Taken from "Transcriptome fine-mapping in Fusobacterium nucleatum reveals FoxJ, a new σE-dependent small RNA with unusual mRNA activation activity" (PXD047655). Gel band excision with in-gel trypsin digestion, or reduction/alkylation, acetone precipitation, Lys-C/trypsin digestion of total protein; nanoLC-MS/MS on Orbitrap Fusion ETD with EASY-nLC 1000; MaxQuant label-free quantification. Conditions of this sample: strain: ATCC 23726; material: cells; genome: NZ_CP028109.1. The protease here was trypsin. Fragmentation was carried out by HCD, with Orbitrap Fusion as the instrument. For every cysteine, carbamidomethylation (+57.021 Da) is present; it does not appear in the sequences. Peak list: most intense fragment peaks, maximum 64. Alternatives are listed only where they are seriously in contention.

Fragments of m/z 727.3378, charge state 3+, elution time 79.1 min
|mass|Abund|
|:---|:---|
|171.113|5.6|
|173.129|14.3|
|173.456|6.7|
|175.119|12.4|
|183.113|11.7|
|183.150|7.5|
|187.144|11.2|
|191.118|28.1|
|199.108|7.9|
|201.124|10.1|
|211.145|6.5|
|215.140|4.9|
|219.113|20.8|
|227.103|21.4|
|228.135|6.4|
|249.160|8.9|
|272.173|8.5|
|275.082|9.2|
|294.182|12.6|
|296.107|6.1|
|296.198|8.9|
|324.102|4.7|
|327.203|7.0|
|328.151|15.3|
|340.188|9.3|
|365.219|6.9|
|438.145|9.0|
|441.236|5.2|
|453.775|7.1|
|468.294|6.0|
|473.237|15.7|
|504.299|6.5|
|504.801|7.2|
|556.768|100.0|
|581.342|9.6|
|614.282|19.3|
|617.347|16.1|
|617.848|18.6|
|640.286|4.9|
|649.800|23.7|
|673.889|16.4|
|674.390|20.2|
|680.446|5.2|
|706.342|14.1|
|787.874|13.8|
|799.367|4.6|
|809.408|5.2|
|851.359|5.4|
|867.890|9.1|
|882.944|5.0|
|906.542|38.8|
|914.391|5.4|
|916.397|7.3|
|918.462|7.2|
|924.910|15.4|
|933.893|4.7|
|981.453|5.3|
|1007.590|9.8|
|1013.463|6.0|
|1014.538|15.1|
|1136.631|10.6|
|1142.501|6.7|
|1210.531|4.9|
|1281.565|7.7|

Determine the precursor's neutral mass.
Subtract 1.00728 from the m/z and multiply the result by 3: 2178.992 Da.

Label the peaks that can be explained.
* 175.119 = y1
* 191.118 = a2
* 219.113 = b2
* 438.145 = internal-NCY
* 556.768 = y9++
* 614.282 = y10++
* 649.800 = y11++
* 706.342 = y12++
* 787.874 = y13++
* 867.890 = y14++
* 916.397 = y15-NH3++
* 924.910 = y15++
* 981.453 = y16++
* 1210.531 = y10-NH3
* 1281.565 = y11-NH3

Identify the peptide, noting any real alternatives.
AFINCYIAN(+0.98)SGYTNVCRR
Certainty: probable
Other candidates: AFINCYIANSGYTN(+0.98)VCRR (unlikely)
Localization is not certain.

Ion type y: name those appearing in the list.
y1, y9, y10, y11, y12, y13, y14, y15 and y16.

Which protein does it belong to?
Glutaconate CoA-transferase subunit A (gctA, D5RC25), residues 69 to 86.